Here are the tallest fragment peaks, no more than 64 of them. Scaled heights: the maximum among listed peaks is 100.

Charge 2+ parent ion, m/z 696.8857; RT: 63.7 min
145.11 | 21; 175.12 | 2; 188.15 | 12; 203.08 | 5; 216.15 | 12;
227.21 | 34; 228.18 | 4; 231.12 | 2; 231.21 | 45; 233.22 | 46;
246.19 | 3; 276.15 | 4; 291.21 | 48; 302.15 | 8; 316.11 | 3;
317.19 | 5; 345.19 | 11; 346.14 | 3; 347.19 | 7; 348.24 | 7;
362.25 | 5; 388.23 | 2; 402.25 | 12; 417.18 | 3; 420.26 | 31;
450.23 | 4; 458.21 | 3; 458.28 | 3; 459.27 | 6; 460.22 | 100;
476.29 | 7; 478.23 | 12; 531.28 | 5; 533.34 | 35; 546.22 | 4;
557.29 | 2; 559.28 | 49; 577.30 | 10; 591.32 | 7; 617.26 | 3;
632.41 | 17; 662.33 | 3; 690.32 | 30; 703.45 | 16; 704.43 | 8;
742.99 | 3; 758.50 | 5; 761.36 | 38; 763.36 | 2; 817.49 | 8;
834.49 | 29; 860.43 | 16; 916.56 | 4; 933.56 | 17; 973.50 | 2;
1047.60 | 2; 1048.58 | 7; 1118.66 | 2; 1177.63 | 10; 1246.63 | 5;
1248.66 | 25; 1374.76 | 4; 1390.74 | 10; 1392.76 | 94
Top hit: [iTRAQ4plex]-AEDVMAVIEK[iTRAQ4plex]
Confidence in the match: 99%
Alternatives: none found
Modifications: an iTRAQ 4-plex tag on the N-terminus and an iTRAQ 4-plex tag on K10
Error: -0.4 ppm
Share of listed intensity explained: 67%
Bonds covered: 9 of 9
Species: Neisseria gonorrhoeae
Precursor neutral mass: 1391.757 Da
Assignments: 291.21 (y1 +K[iTRAQ4plex]) | 420.26 (y2 +E) | 533.34 (y3 +I) | 632.41 (y4 +V) | 703.45 (y5 +A) | 834.49 (y6 +M) | 933.56 (y7 +V) | 1048.58 (y8 +D) | 1177.63 (y9 +E) | 216.15 (b1 +[iTRAQ4plex]-A) | 345.19 (b2 +E) | 460.22 (b3 +D) | 559.28 (b4 +V) | 690.32 (b5 +M) | 761.36 (b6 +A) | 860.43 (b7 +V) | 402.25 (y2-18) | 188.15 (a1) | 317.19 (a2) | 662.33 (a5) | 1392.76 (p) | 203.08 (internal MA) | 231.12 (internal VM) | 302.15 (internal VMA) | 346.14 (internal DVM) | 417.18 (internal DVMA) | 145.11 (intact tag)
Likely co-fragmented peptide: [iTRAQ4plex]-MAMVLIDQGK[iTRAQ4plex] [z=2] - 347.19 (b2) | 348.24 (y2) | 476.29 (y3) | 478.23 (b3) | 577.30 (b4) | 591.32 (y4) | 817.49 (y6) | 916.56 (y7) | 1047.60 (y8)

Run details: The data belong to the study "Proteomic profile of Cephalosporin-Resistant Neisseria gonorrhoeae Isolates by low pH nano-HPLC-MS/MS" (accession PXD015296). Sample from Neisseria gonorrhoeae. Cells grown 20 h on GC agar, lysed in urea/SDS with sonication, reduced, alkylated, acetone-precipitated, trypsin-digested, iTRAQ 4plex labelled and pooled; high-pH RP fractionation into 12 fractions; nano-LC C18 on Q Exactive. The sample: material: cells; medium: GC agar; time: 20 h growth; extract: whole-cell lysate, tryptic peptides; itraq channels: reference strain ATCC 49226 (114) and three cephalosporin-resistant clinical isolates (115, 116, 117). Digestion of the proteins employed trypsin. Measured on Q Exactive.